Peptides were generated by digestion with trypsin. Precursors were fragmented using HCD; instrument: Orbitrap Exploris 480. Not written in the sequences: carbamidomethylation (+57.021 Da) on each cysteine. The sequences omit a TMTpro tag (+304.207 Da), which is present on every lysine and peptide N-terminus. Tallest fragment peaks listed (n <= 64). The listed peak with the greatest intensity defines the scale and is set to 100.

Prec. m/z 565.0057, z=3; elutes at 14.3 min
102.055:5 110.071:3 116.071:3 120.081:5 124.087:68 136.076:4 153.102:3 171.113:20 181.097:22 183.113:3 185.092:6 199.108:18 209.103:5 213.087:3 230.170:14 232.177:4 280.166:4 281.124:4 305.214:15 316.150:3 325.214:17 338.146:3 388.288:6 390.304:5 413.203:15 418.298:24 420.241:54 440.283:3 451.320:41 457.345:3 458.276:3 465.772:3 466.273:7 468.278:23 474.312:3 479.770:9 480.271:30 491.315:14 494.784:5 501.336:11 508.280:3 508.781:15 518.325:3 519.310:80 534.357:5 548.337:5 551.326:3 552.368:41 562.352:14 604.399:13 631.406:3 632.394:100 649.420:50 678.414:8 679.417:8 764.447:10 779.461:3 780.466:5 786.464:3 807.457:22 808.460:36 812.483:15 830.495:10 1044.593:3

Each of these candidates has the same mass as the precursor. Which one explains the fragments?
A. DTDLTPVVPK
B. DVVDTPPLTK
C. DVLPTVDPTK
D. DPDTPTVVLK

The answer is C. Matched b and y fragment ions: 2 for A, 4 for B, 10 for C and 2 for D.

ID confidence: 99%
Assigned peaks:
| m/z | ion |
|---|---|
| 171.113 | int PT-CO |
| 181.097 | int PT-H2O |
| 185.092 | int DP-CO |
| 199.108 | int PT |
| 213.087 | int DP |
| 305.214 | intact tag |
| 316.150 | int TVD |
| 325.214 | y3^2 |
| 413.203 | int PTVD |
| 420.241 | b1 |
| 451.320 | y1 |
| 491.315 | a2 |
| 519.310 | b2 |
| 534.357 | y2-H2O |
| 552.368 | y2 |
| 604.399 | a3 |
| 631.406 | y3-H2O |
| 632.394 | b3 |
| 649.420 | y3 |
| 764.447 | y4 |
| 812.483 | b5-H2O |
| 830.495 | b5 |
| 1044.593 | b7 |